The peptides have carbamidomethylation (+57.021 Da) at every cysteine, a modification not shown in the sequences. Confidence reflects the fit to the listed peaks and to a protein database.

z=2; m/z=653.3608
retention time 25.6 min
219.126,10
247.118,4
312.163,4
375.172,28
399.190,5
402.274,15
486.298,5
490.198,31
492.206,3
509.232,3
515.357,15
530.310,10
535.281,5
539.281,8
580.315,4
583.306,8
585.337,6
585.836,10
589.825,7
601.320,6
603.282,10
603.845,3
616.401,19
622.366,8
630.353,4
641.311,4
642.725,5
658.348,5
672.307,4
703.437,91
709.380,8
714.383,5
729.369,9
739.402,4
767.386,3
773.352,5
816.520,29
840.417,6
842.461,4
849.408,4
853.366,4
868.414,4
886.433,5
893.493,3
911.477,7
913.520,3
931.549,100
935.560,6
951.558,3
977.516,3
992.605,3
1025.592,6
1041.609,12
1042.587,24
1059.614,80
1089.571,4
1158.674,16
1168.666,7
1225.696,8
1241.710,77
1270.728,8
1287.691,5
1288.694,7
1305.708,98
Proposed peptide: M[Oxidation]VQDLSTIAIAK
Certainty: 99%
Could also be: none
Precursor mass error: +4.6 ppm
Backbone bonds with an ion: 8 of 11
Neutral mass: 1304.707 Da
Residues the ladder does not order: A9-K12
Interpreted peaks:
219.126,10 unassigned
247.118,4 unassigned
312.163,4 unassigned
375.172,28 b3
399.190,5 unassigned
402.274,15 y4
486.298,5 unassigned
490.198,31 b4
492.206,3 unassigned
509.232,3 unassigned
515.357,15 y5
530.310,10 y10 2+
535.281,5 unassigned
539.281,8 b5-CH4SO
580.315,4 unassigned
583.306,8 unassigned
585.337,6 unassigned
585.836,10 unassigned
589.825,7 unassigned
601.320,6 unassigned
603.282,10 b5
603.845,3 unassigned
616.401,19 y6
622.366,8 unassigned
630.353,4 unassigned
641.311,4 unassigned
642.725,5 unassigned
658.348,5 unassigned
672.307,4 b6-H2O
703.437,91 y7
709.380,8 unassigned
714.383,5 unassigned
729.369,9 unassigned
739.402,4 unassigned
767.386,3 unassigned
773.352,5 b7-H2O
816.520,29 y8
840.417,6 unassigned
842.461,4 unassigned
849.408,4 unassigned
853.366,4 unassigned
868.414,4 unassigned
886.433,5 b8-H2O
893.493,3 unassigned
911.477,7 unassigned
913.520,3 unassigned
931.549,100 y9
935.560,6 unassigned
951.558,3 unassigned
977.516,3 unassigned
992.605,3 unassigned
1025.592,6 unassigned
1041.609,12 y10-H2O
1042.587,24 y10-NH3
1059.614,80 y10
1089.571,4 unassigned
1158.674,16 y11
1168.666,7 unassigned
1225.696,8 unassigned
1241.710,77 unassigned
1270.728,8 unassigned
1287.691,5 unassigned
1288.694,7 unassigned
1305.708,98 prec

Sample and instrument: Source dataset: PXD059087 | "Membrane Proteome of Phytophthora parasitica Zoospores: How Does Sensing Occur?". The sample was taken from Phytophthora nicotianae. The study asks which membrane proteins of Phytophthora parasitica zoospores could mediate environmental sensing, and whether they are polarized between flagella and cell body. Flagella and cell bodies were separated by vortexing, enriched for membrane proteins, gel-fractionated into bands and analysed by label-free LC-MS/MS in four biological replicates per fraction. Recorded for this sample: material: zoospore flagella membrane fraction; time: zoospore stage; medium: V8 liquid medium, then 2% water agar for 7 days, zoospores released in water; extract: membrane-enriched (Mem-PER), SDS-PAGE gel band in-gel tryptic digest. Digestion protease: trypsin. The spectra were recorded on timsTOF Pro.